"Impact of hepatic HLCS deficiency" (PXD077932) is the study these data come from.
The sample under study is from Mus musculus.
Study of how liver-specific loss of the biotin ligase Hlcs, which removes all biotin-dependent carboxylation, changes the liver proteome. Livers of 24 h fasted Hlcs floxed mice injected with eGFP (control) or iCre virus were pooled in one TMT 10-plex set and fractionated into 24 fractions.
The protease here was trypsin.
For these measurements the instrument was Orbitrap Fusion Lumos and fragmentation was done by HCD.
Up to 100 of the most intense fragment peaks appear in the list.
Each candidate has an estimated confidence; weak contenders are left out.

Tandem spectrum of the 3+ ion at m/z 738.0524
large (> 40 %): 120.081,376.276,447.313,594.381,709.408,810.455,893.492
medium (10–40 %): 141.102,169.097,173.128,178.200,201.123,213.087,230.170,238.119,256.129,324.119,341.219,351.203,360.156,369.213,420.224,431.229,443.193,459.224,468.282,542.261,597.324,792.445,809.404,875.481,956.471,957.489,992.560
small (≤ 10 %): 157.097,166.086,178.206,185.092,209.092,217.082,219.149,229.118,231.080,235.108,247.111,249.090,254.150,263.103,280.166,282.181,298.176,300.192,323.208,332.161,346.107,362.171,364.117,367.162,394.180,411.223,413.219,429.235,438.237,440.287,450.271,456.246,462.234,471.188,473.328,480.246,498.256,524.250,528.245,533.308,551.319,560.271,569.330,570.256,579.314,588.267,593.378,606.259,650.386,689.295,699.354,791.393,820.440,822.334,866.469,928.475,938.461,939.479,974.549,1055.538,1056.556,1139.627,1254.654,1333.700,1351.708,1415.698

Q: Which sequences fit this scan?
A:
  SLPASLVEPDFVM[Oxidation]TDFAK[TMT6plex], probability 99%

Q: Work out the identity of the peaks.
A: 447.313: y2, 594.381: y3, 376.276: y1, 810.455: y5, 893.492: y6-CH4SO, 709.408: y4, 120.081: Imm-F, 360.156: int PDF, 256.129: int PAS, 213.087: int PD, 173.128: a2, 369.213: b4, 238.119: int PAS-H2O, 351.203: b4-H2O, 230.170: tag ion, 597.324: int PASLVE, 169.097: int PA, 957.489: y6, 468.282: int PASLV, 201.123: b2, 141.102: int PA-CO, 341.219: a4, 992.560: y7-CH4SO, 459.224: int PDFV, 792.445: y5-H2O, 235.108: int DF-CO, 939.479: y6-H2O, 249.090: int M[Oxidation]T, 551.319: b6-H2O, 1351.708: y10-CH4SO, 185.092: int PD-CO, 569.330: b6, 606.259: int PDFVM[Oxidation], 364.117: int M[Oxidation]TD, 438.237: b5-H2O, 1056.556: y7, 217.082: int TD, 229.118: int VE, 300.192: int SLV, 263.103: int DF, 298.176: b3, 282.181: int LPA, 650.386: b7-H2O, 280.166: b3-H2O, 1139.627: y8-CH4SO, 346.107: int M[Oxidation]TD-H2O, 247.111: int VM[Oxidation], 699.354: y10-H2O^2+, 231.080: int M[Oxidation]T-H2O, 394.180: int FVM[Oxidation], 362.171: int DFV, 1254.654: y9-CH4SO, 429.235: int SLVE, 456.246: b5, 1415.698: y10

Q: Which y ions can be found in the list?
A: y1, y2, y3, y4, y5, y6, y7 and y10.

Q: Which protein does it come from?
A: Ubiquitin-like modifier-activating enzyme 1 (Uba1, Q02053), residues 305 to 322.